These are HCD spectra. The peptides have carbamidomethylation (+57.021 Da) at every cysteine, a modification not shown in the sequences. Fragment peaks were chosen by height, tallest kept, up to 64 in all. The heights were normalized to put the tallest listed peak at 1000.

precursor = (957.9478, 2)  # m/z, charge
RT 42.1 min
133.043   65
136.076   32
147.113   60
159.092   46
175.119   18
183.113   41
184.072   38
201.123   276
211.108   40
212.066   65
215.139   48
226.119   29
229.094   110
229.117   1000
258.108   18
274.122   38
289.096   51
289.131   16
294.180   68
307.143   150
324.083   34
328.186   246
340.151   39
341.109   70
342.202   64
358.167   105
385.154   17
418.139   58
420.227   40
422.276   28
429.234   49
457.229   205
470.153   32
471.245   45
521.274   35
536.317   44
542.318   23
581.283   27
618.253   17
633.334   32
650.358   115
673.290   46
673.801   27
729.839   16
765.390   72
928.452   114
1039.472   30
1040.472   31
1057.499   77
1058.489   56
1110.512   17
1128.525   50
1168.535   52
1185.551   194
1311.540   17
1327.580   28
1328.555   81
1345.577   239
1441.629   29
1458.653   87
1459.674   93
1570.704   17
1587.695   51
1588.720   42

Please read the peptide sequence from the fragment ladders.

At charge 2+, a precursor m/z of 957.9478 gives a neutral mass of 1913.881 Da.

The y series goes from the C-terminus, and its starting value is water plus a proton (19.018):
y1 147.113: +128.095 = K
y2 294.180: +147.067 = F
y3 422.276: +128.096 = K
y4 536.317: +114.041 = N
y5 650.358: +114.041 = N
y6 765.390: +115.032 = D
y7 928.452: +163.062 = Y
y8 1057.499: +129.047 = E
y9 1128.525: +71.026 = A
y10 1185.551: +57.026 = G
y11 1345.577: +160.026 = C(+57.02)
y12 1458.653: +113.076 = L/I
y13 1587.695: +129.042 = E
Last y -> MH+ (whole peptide): 327.19 = an open gap

b ladder as read from the N-terminus, with a proton (1.007) as the base:
b2 229.117: +228.110 = a gap, perhaps D + L/I, or E + V, or M + P
b3 328.186: +99.069 = V
b4 457.229: +129.043 = E

Partial sequence: {228.110}VELCGAEYDNNKFK. L = Leu or Ile.

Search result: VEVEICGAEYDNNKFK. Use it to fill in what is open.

- VE: calculated 228.111, observed 228.110
Whole peptide: calculated 1913.883 Da, measured 1913.881.

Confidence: almost certain, 99%
Fragment annotation:
m/z 133.04: immonium C(cam)
m/z 136.08: immonium Y
m/z 147.11: y(1)
m/z 201.12: a(2)
m/z 211.11: b(2)-H2O
m/z 229.09: internal-NN
m/z 229.12: b(2)
m/z 258.11: internal-GAE
m/z 274.12: internal-IC
m/z 289.10: internal-CGA
m/z 294.18: y(2)
m/z 328.19: b(3)
m/z 342.20: internal-VEI
m/z 418.14: internal-CGAE
m/z 422.28: y(3)
m/z 429.23: a(4)
m/z 457.23: b(4)
m/z 471.25: internal-EVEI
m/z 536.32: y(4)
m/z 633.33: y(5)-NH3
m/z 650.36: y(5)
m/z 673.29: y(11) 2+
m/z 729.84: y(12) 2+
m/z 765.39: y(6)
m/z 928.45: y(7)
m/z 1039.47: y(8)-H2O
m/z 1040.47: y(8)-NH3
m/z 1057.50: y(8)
m/z 1110.51: y(9)-H2O
m/z 1128.53: y(9)
m/z 1168.54: y(10)-NH3
m/z 1185.55: y(10)
m/z 1327.58: y(11)-H2O
m/z 1328.56: y(11)-NH3
m/z 1345.58: y(11)
m/z 1441.63: y(12)-NH3
m/z 1458.65: y(12)
m/z 1570.70: y(13)-NH3
m/z 1587.70: y(13)